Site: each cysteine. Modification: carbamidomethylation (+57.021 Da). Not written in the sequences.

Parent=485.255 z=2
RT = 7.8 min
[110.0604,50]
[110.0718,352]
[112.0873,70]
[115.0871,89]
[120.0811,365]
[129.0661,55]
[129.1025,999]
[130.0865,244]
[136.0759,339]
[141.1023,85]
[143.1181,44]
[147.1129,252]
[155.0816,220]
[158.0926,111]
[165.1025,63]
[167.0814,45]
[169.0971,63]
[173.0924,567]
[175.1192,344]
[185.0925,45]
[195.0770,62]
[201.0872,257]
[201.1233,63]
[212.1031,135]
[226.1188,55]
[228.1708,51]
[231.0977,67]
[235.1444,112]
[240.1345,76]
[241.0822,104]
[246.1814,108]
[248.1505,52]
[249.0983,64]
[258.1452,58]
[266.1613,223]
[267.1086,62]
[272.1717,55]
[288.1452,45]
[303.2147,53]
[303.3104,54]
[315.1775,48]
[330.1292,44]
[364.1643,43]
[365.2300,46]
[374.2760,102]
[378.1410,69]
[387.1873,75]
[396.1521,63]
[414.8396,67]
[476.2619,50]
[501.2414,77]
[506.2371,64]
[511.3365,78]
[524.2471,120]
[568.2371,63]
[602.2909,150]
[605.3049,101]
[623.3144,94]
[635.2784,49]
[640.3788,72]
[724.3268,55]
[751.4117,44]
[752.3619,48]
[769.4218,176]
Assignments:
y(1) 147.11
y(2) 246.18
y(3) 374.28
y(4) 511.34
y(5) 640.38
y(6) 769.42
b(2) 201.09
b(3) 330.13
b(6) 724.33
y(1)-H2O 129.10
y(1)-NH3 130.09
y(2)-H2O 228.17
y(6)-H2O 751.41
a(2) 173.09
int(HKV) 365.23
int(EEH-H2O) 378.14
int(EEH) 396.15
int(EEHK) 524.25
imm. H 110.07
Leading candidate: AEEEHKVK
Certainty: 99%
Next best: none
Mods: none | Formula: C41H68N12O15 | Calculated monoisotopic mass: 968.4927 Da | Explained intensity: 46% | Cleavages seen: 6 of 7 | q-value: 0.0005 | Source protein: Peptidyl-prolyl cis-trans isomerase FKBP4 (Fkbp4, P30416) | Protein positions: 419-426 | Precursor neutral mass: 968.495 Da | Peptide ends: one end was not made by the enzyme | Residues the ladder does not order: A1-E2

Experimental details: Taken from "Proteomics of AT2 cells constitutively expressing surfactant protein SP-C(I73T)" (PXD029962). Sampled organism(s): Mus musculus. The sample: strain: C57BL/6J; material: isolated lung alveolar type 2 cells; genotype: wild type (WT/CreERT). Proteins were cut into peptides with trypsin. The fragmentation method was HCD, and the measurements were made on Q Exactive HF.